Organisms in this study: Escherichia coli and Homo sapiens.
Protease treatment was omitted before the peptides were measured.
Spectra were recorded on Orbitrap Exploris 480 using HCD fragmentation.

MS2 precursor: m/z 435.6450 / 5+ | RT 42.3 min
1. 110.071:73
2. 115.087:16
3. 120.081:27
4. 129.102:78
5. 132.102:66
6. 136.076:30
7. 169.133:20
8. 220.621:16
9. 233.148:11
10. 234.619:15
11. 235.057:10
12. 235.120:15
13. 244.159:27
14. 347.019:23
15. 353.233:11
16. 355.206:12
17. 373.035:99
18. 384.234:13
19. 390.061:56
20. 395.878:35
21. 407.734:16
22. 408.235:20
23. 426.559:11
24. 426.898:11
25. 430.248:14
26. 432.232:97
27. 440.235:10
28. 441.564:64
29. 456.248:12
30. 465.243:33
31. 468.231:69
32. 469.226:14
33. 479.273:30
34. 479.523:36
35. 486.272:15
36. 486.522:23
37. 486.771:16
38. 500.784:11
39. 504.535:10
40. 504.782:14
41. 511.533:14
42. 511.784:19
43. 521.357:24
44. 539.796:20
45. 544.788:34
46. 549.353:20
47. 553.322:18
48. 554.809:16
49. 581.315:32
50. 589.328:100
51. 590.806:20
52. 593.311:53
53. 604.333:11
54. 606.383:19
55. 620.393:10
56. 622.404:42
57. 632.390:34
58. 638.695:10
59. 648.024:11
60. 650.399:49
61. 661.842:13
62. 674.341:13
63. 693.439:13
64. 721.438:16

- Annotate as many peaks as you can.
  {"y1 +L": 132.10, "y2 +T": 233.15, "b4": 468.23, "b4^2": 234.62, "b5 +I": 581.32, "b6^2 +K": 355.21, "b9^2 +YIC": 544.79, "b10^2 +P": 593.31, "b10^3": 395.88, "b11^2 +H": 661.84, "b11^3": 441.56, "b12^3 +A": 465.24, "b17^3": 648.02, "a4": 440.24, "a5": 553.32, "internal-PVRPV": 549.35, "internal-PVRPVT": 650.40, "Imm-H": 110.07, "Imm-Y": 136.08}

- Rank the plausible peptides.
  RSSHIKYICPHAPVRPVTL (99%)